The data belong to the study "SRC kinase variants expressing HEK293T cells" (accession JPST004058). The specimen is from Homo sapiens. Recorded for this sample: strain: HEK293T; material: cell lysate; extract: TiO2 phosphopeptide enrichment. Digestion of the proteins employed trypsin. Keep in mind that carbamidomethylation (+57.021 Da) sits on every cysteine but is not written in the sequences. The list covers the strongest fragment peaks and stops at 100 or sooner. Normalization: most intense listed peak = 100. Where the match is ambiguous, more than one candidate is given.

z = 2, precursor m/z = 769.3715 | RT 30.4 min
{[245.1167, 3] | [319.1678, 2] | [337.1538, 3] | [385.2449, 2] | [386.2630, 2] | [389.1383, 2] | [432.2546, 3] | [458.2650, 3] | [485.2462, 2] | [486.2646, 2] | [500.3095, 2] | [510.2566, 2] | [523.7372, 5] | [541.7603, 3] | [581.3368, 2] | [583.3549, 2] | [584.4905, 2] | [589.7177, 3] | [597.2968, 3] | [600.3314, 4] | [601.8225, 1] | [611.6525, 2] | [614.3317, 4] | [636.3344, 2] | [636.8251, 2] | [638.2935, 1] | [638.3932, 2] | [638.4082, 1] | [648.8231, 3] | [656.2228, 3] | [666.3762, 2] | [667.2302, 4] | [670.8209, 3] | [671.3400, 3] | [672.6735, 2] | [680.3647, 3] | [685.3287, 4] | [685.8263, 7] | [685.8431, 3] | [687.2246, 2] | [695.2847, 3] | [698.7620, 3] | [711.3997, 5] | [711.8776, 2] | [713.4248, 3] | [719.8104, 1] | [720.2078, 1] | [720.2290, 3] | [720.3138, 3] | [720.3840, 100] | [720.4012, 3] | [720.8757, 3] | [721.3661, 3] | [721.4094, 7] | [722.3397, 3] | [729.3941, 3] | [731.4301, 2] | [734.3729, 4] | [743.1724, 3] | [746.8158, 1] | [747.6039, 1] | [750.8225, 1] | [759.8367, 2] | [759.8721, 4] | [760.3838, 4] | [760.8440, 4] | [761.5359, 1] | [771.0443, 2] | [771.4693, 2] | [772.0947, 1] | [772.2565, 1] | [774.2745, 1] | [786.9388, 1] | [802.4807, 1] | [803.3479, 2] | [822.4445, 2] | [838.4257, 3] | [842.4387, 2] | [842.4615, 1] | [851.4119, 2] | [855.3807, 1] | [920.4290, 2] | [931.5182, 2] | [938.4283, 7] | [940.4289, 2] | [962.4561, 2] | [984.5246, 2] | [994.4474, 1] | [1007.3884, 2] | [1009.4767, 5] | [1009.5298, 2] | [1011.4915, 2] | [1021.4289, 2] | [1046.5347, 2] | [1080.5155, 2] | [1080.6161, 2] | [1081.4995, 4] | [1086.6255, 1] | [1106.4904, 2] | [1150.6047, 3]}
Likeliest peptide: APS(+79.97)RDEGSLLLGSR
ID confidence: 98%
Also possible: -
Modified residues: phosphorylation on S3; Calculated monoisotopic mass: 1536.7297 Da; Bond coverage: 7 of 13; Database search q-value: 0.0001; Protein match: Leucine-rich repeat-containing protein 41 (LRRC41, Q15345); Location: 274-287; Taxon: Homo sapiens
Explained peaks: 319.1678 is y3, 432.2546 is y4, 601.8225 is y11++, 636.3344 is y12-H3PO4++, 638.2935 is b6-H3PO4, 685.3287 is y12++, 720.3840 is parent-H3PO4++, 760.8440 is parent-NH3++, 802.4807 is y8, 931.5182 is y9, 1046.5347 is y10, 1106.4904 is b10